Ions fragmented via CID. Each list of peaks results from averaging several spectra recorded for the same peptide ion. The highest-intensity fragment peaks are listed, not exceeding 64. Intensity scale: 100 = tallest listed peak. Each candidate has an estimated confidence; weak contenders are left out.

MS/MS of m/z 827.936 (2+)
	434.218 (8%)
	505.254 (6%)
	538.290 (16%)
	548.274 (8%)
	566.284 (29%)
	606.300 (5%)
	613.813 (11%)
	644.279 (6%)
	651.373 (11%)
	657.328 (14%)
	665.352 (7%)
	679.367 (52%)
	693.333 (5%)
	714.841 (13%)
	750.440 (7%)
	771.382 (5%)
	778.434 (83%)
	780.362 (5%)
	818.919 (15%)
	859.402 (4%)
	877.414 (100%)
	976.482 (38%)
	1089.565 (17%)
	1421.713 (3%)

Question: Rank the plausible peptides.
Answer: LLDSHLVPSSTAAESK (prob. 99%)

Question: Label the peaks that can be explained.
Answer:
mz,ion
434.218,y4
505.254,y5
538.290,a5
548.274,b5-H2O
566.284,b5
606.300,y6
613.813,y12++
651.373,a6
657.328,y13++
679.367,b6
693.333,y7
714.841,y14++
750.440,a7
771.382,y15++
778.434,b7
780.362,y8
818.919,p-H2O++
859.402,y9-H2O
877.414,y9
976.482,y10
1089.565,y11
1421.713,b14

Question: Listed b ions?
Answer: b5, b6, b7 and b14.